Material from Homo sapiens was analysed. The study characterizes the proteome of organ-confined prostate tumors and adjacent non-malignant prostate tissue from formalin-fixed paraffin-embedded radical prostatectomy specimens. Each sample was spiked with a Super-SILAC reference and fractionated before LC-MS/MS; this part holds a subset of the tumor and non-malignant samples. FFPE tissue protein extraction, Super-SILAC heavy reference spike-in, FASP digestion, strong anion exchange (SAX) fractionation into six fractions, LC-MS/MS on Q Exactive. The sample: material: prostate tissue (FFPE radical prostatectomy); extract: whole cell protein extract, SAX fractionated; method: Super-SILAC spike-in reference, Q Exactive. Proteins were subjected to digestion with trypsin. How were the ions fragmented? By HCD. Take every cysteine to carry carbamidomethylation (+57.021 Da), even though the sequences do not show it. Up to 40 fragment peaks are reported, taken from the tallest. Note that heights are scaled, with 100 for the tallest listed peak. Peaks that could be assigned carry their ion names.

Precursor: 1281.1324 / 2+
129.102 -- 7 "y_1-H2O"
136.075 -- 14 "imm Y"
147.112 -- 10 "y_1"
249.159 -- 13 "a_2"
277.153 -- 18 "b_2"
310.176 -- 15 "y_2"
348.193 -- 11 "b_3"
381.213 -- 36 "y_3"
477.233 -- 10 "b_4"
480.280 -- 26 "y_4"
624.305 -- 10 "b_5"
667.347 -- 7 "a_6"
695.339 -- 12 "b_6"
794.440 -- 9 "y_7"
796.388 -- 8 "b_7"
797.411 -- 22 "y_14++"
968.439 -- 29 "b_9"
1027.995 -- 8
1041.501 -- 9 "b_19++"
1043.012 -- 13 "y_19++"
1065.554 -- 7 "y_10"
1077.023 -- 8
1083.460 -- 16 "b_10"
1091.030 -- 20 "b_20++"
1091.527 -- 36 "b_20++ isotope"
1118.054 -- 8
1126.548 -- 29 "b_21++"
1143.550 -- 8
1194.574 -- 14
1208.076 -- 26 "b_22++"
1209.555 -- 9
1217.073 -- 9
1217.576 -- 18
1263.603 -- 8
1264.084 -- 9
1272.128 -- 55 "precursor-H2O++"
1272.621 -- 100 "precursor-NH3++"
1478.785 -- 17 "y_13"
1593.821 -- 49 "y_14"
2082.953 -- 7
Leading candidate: YLAEFATGN(deam)DRKEAAENSLVAYK
Confidence: almost certain, 99%
Could also be: none
Modifications: deamidation on N9; Formula: C113H173N29O39; Precursor mass error: +2.2 ppm; Share of listed intensity explained: 86%; Source protein: 14-3-3 protein epsilon (YWHAE, P62258); Measured neutral mass: 2560.250 Da; Order not fixed by the main ion series: Y1-L2, G8-N9, R11-E13, A14-E16, N17-L19